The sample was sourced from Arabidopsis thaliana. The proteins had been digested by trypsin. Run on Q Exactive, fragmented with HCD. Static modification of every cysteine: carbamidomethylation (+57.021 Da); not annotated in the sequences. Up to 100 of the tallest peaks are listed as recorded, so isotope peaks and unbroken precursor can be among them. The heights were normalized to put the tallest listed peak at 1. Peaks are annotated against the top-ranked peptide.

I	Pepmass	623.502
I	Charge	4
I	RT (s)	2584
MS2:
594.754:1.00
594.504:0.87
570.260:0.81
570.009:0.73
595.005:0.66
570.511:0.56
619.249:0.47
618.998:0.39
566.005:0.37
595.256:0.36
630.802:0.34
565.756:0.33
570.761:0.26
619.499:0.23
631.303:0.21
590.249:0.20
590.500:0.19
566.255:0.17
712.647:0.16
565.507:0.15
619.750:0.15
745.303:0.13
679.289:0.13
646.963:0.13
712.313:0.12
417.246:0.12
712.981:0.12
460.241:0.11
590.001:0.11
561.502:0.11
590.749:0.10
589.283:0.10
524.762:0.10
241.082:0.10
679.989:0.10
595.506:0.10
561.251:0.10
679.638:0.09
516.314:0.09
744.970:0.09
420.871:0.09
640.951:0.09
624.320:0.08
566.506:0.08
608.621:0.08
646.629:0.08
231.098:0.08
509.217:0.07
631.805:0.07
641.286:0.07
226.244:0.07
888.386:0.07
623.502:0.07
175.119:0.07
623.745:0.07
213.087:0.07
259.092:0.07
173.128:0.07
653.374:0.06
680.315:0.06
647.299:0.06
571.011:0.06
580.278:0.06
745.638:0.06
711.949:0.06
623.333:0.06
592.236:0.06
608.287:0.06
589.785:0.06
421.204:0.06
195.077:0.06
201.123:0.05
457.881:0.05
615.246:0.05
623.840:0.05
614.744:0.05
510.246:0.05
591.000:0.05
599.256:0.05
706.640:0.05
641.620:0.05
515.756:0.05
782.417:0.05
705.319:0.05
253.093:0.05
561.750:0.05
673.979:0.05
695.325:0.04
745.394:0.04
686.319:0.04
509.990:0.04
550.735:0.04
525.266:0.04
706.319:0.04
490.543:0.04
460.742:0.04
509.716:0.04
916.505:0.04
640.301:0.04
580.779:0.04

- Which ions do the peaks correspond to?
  [(175.12, "y(1)"), (417.25, "y(3)"), (516.31, "y(4)"), (653.37, "y(5)"), (782.42, "y(6)"), (460.24, "y(7)^2+"), (524.76, "y(8)^2+"), (589.28, "y(9)^2+"), (711.95, "y(16)^3+"), (744.97, "y(17)^3+"), (259.09, "b(2)"), (515.76, "y(8)-H2O^2+"), (580.28, "y(9)-H2O^2+"), (630.80, "y(10)-H3PO4^2+"), (695.33, "y(11)-H3PO4^2+"), (241.08, "b(2)-H2O"), (592.24, "b(5)-H2O"), (705.32, "b(6)-H2O"), (231.10, "a(2)"), (619.00, "parent-H2O^4+"), (619.25, "parent-NH3^4+"), (623.50, "parent^4+"), (460.74, "y(7)^2+ isotope"), (525.27, "y(8)^2+ isotope"), (580.78, "y(9)-H2O^2+ isotope"), (589.79, "y(9)^2+ isotope"), (619.50, "parent-NH3^4+ isotope"), (619.75, "parent-NH3^4+ 2nd isotope"), (631.30, "y(10)-H3PO4^2+ isotope"), (631.81, "y(10)-H3PO4^2+ 2nd isotope"), (706.32, "b(6)-H2O isotope"), (745.30, "y(17)^3+ isotope"), (745.64, "y(17)^3+ 2nd isotope")]

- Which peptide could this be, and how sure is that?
  EEVDHIS(ph)NET(ph)EEHEHVLER
ID confidence: secure, 99%
Other candidates: nothing close

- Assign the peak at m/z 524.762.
  It is y(8)^2+ at m/z 524.762: the last 8 residues (EHEHVLER), charge 2+.